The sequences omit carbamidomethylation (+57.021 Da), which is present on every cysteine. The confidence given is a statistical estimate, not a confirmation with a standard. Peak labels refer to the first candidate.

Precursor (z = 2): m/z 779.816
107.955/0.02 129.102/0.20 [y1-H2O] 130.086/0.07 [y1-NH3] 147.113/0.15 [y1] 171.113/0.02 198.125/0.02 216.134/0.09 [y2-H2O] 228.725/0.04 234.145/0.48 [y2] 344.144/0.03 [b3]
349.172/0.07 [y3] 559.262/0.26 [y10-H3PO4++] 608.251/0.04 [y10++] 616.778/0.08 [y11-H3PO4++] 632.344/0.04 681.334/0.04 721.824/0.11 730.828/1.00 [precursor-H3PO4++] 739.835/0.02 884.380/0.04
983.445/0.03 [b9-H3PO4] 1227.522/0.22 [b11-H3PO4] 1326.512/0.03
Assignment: LDDVREGS[+79.9663]EEDSK
Conf.: 99%
Close rivals: nothing close
PTMs: phosphorylation on S8
Chemical formula: C58H96N17O31P
Monoisotopic mass: 1557.6196 Da
Bond coverage: 4 of 12
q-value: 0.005
Precursor neutral mass: 1557.617 Da
Residues the ladder does not order: L1-D3, V4-E10

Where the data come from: Sampled organism(s): Caenorhabditis elegans. Recorded for this sample: material: whole animals, neuronal proteins labelled by TurboID; genotype: pan-neuronal pkc-1(A160E) gain of function; pan-neuronal TurboID; time: young adult; extract: streptavidin-enriched proteins, phosphopeptides. Digestion was done with trypsin. The peptide ions were fragmented by HCD; the mass spectrometer was Q Exactive HF.